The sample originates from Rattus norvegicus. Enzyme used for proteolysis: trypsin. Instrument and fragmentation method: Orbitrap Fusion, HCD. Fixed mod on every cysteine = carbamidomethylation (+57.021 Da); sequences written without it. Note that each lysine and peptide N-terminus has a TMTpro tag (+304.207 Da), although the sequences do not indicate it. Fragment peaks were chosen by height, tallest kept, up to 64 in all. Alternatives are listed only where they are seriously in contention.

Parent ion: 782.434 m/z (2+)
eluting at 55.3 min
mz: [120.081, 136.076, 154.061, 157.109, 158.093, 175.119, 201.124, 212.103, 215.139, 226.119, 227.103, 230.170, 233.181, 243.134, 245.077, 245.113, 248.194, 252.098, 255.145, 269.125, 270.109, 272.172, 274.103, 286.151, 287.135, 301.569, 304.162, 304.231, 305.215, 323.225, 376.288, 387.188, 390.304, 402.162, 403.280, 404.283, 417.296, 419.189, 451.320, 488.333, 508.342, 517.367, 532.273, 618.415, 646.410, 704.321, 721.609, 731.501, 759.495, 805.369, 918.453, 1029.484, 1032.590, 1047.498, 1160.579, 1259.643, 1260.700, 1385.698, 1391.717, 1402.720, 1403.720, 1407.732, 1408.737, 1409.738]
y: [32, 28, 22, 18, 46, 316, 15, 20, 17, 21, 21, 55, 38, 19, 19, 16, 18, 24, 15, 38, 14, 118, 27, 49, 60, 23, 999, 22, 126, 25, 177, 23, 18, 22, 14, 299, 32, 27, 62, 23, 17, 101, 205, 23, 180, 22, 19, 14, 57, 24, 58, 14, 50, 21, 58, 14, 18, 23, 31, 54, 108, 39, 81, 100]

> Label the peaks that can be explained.
* 304.162 = y2
* 175.119 = y1
* 404.283 = b1
* 532.273 = y4
* 646.410 = b3
* 376.288 = a1
* 305.215 = intact tag
* 517.367 = b2
* 287.135 = y2-17
* 918.453 = y8
* 1160.579 = y10
* 759.495 = b4
* 1032.590 = b7
* 286.151 = y2-18
* 158.093 = y1-17
* 274.103 = int. TGD
* 419.189 = y3
* 805.369 = y7
* 618.415 = a3
* 387.188 = int. ITGD
* 402.162 = y3-17
* 704.321 = y6
* 1047.498 = y9
* 245.077 = int. DE
* 243.134 = int. LE
* 1260.700 = b9
* 157.109 = y1-18
* 215.139 = int. IT
* 1029.484 = y9-18
* 731.501 = a4

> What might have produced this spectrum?
1. VLEITGDIDER, 99%

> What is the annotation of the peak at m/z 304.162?
m/z 304.162 corresponds to y2, i.e. the last 2 residues (ER), charge 1+.

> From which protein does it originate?
Carboxylic ester hydrolase (Bche, A0A8J8XQI9), residues 558 to 568.

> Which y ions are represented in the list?
y1, y2, y3, y4, y6, y7, y8, y9 and y10.